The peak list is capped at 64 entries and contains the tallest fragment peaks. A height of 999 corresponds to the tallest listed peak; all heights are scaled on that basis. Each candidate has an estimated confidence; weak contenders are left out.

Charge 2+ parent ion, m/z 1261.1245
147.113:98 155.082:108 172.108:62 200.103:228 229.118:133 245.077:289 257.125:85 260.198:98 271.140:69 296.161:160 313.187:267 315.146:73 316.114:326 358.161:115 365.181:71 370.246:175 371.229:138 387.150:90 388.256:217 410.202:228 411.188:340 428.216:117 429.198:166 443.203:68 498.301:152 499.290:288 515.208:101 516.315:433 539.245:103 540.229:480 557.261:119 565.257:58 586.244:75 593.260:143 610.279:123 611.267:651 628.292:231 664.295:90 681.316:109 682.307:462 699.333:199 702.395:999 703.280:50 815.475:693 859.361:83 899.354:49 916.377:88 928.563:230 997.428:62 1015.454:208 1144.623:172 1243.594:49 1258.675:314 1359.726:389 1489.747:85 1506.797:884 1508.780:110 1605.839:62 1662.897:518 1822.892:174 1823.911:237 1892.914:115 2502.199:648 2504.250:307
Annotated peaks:
y1	147.113
y2	260.198
y3	388.256
y4	516.315
y5	702.395
y6	815.475
y7	928.563
y9	1144.623
y10	1258.675
y11	1359.726
y12	1506.797
y14	1662.897
y15	1822.892
b2	200.103
b3	313.187
b4	428.216
b5	557.261
b6	628.292
b7	699.333
b8	859.361
b9	916.377
b10	1015.454
y3-H2O	370.246
y3-NH3	371.229
y4-H2O	498.301
y4-NH3	499.290
y12-NH3	1489.747
b3-NH3	296.161
b4-H2O	410.202
b4-NH3	411.188
b5-H2O	539.245
b5-NH3	540.229
b6-H2O	610.279
b6-NH3	611.267
b7-H2O	681.316
b7-NH3	682.307
b9-NH3	899.354
b10-H2O	997.428
a2	172.108
internal LD	229.118
internal DE	245.077
internal QQ	257.125
internal WQ	315.146
internal DEA	316.114
internal LDE	358.161
internal DEAA	387.150
internal ALDE	429.198
internal WQQ	443.203
Hits:
  QALDEAAC(+57.02)GVFTNSEILWQQIK 99%
Formula: C111H173N29O36S | Calculated mass: 2520.2319 Da | Error: +1.0 ppm | Bonds covered: 19 of 21 | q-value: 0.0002 | Protein: Cytosol aminopeptidase (S-Lap2, Q9VSM7) | Residues: 424-445 | Neutral mass: 2520.234 Da | Order taken from the database: Q1-A2, S14-E15

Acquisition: Sample: Drosophila melanogaster. Experimental condition: strain: w1118; material: sperm from seminal vesicles; time: 7 days old; medium: cornmeal medium. Proteins were cut into peptides with trypsin. Data acquired on Q Exactive.